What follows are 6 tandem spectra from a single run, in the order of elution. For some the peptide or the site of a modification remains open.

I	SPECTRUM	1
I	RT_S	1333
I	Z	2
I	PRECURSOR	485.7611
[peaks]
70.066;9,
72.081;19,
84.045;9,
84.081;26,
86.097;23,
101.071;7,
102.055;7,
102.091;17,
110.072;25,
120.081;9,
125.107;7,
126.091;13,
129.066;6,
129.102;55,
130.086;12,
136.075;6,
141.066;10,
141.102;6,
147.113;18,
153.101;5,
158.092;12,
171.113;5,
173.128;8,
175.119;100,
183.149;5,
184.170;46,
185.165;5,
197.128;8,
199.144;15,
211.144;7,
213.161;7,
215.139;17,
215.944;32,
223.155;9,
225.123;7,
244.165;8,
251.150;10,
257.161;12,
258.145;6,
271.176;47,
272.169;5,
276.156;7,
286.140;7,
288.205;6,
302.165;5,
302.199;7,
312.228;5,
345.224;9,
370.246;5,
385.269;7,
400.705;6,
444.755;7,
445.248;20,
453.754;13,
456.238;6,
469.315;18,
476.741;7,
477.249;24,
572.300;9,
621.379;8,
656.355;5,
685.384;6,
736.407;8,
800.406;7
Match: (ac)-KDILM(ox)HR
Match confidence: high, 85%
Other candidates: none of these (very low, 15%)
Precursor error: +1.1 ppm
Backbone bonds with an ion: 4 of 6
Ion assignments:
y(1) 175.12
y(4) 572.30
y(5) 685.38
y(6) 800.41
y(6)++ 400.71
b(1) 171.11
b(2) 286.14
y(1)-NH3 158.09
y(5)-CH4SO 621.38
y(6)-CH4SO 736.41
a(2) 258.15
p-NH3++ 477.25
imm. K-NH3 84.08
imm. L/I 86.10
imm. H 110.07

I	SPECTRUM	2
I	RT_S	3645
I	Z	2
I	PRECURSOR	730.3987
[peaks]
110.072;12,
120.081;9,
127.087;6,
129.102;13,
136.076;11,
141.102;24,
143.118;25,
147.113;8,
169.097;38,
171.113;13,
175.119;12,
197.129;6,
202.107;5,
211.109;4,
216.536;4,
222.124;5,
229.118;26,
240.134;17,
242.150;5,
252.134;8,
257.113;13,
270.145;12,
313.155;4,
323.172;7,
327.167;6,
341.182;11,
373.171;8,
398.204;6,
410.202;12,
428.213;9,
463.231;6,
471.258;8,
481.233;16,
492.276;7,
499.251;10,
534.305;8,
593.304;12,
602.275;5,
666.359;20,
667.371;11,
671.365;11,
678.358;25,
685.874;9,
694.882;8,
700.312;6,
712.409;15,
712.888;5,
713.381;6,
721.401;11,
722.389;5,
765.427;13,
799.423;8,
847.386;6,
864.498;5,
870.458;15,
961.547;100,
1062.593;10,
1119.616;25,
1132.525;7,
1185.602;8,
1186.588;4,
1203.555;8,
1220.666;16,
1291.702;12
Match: APATGTPVVGGLTYR
Match confidence: very high, 99%
Precursor error: -0.2 ppm
Backbone bonds with an ion: 10 of 14
Ion assignments:
y(1) 175.12
y(6) 666.36
y(7) 765.43
y(8) 864.50
y(9) 961.55
y(10) 1062.59
y(11) 1119.62
y(12) 1220.67
y(13) 1291.70
y(14)++ 694.88
b(2) 169.10
b(3) 240.13
b(4) 341.18
b(5) 398.20
b(6) 499.25
y(4)-H2O 534.31
y(14)-H2O++ 685.87
b(3)-H2O 222.12
b(4)-H2O 323.17
a(2) 141.10
a(6) 471.26
p-H2O++ 721.40
internal GL-CO 143.12
internal GL 171.11
internal PV 197.13
internal PAT-H2O 252.13
internal PAT 270.15
internal PATG 327.17
internal PATGT 428.21
imm. Y 136.08

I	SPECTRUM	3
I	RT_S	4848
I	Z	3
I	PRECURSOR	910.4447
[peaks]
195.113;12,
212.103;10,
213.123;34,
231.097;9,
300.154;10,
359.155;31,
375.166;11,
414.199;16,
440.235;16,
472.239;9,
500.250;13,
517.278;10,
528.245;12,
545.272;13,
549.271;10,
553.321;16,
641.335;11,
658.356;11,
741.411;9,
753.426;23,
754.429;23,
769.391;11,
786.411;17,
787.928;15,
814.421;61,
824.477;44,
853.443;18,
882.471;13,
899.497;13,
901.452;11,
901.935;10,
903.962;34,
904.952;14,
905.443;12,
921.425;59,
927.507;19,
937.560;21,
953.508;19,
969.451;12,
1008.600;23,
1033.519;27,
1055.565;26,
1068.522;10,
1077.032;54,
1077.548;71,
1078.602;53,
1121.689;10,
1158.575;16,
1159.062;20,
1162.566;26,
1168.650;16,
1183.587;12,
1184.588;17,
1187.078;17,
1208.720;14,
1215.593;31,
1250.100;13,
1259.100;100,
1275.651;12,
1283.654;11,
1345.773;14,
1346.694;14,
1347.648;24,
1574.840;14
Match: (ac)-AVSGGYSC(cam)VTMGGDHSLAIGTIIGHAR
Match confidence: moderate, 80%
Other candidates: none of these (very low, 20%)
Ion assignments:
y(4) 440.24
y(5) 553.32
y(8) 824.48
y(9) 937.56
y(10) 1008.60
y(11) 1121.69
y(12) 1208.72
y(13) 1345.77
y(16) 1574.84
y(16)++ 787.93
y(17)++ 853.44
y(18)++ 903.96
y(19)++ 953.51
y(20)++ 1033.52
y(21)++ 1077.03
y(22)++ 1158.58
y(23)++ 1187.08
y(24)++ 1215.59
y(25)++ 1259.10
b(2) 213.12
b(3) 300.15
b(5) 414.20
y(21)-NH3++ 1068.52
y(25)-H2O++ 1250.10
b(2)-H2O 195.11

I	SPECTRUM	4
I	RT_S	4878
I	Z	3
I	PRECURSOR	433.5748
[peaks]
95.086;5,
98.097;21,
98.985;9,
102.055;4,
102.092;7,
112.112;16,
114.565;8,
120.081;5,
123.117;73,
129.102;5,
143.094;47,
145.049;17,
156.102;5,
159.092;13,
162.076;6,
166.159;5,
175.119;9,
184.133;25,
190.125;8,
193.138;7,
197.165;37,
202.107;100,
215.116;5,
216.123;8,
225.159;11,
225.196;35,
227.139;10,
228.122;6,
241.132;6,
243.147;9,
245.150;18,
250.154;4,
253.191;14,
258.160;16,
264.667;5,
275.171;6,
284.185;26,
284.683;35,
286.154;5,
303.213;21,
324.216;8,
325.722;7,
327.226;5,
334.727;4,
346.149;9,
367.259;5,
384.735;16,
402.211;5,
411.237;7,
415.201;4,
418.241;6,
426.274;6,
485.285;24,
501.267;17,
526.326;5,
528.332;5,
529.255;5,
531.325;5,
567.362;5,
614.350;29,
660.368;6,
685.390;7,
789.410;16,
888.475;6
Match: (+26)-VVWVEEIDKR
Match confidence: very low, 35%
Other candidates: (+26)-VVWVEELDKR (very low, 35%); none of these (very low, 30%)
Mass alone cannot separate the I and L versions.
Ion assignments (top candidate):
y(1) 175.12
y(2) 303.21
y(3) 418.24
y(4) 531.33
y(5) 660.37
y(6) 789.41
y(7) 888.48
b(2) 225.16
b(3) 411.24
a(1) 98.10
a(2) 197.17
imm. E 102.06
imm. W 159.09

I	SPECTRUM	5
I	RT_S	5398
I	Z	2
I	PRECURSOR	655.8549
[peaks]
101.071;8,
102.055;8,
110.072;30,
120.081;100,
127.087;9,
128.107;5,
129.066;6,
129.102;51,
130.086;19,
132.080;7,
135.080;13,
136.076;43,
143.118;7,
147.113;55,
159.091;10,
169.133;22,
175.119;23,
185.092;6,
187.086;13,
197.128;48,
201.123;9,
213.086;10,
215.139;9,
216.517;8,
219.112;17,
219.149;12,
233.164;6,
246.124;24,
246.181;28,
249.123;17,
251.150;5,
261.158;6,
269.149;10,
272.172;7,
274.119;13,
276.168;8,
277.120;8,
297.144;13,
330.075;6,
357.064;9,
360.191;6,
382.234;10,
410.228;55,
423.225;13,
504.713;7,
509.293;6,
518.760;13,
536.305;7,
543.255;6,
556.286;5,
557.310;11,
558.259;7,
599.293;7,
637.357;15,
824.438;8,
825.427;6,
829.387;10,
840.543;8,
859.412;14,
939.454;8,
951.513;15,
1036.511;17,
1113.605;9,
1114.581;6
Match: (+26)-LGYSNITIFEK
Match confidence: high, 90%
Precursor error: +2.6 ppm
Backbone bonds with an ion: 6 of 10
Ion assignments:
y(1) 147.11
y(3) 423.23
y(4) 536.31
y(5) 637.36
y(8) 951.51
y(9) 1114.58
b(2) 197.13
b(3) 360.19
y(1)-H2O 129.10
y(1)-NH3 130.09
b(5)-H2O 543.26
a(2) 169.13
imm. E 102.06
imm. F 120.08
imm. Y 136.08

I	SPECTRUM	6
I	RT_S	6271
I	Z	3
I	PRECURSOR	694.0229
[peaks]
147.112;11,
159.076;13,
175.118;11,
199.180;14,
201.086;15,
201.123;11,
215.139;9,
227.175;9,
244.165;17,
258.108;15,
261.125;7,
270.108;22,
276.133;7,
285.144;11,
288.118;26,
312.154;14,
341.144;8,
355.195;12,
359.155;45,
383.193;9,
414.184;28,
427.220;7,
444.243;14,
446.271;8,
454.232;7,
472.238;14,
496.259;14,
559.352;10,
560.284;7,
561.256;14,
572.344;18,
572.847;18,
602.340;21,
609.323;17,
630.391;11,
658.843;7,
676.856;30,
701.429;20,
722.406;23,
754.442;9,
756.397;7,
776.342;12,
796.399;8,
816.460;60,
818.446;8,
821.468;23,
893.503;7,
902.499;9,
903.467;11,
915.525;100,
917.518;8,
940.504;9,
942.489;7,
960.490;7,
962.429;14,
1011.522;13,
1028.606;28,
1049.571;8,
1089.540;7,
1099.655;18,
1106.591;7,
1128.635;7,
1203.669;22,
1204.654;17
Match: (ac)-IEEFQSTPGDIVITTYPK
Match confidence: high, 90%
Precursor error: +2.7 ppm
Backbone bonds with an ion: 12 of 17
Ion assignments:
y(1) 147.11
y(2) 244.17
y(5) 609.32
y(6) 722.41
y(7) 821.47
y(9) 1049.57
y(10) 1106.59
y(11) 1203.67
y(11)++ 602.34
b(2) 285.14
b(3) 414.18
b(4) 561.26
b(6) 776.34
y(8)-NH3 917.52
internal PGD 270.11
internal PGDI 383.19

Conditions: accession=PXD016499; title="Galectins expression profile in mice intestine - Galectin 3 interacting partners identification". Organism(s): Mus musculus. Experimental condition: strain: C57BL/6; material: jejunum enterocytes. Proteolysis was carried out with trypsin. The spectra were recorded with HCD fragmentation.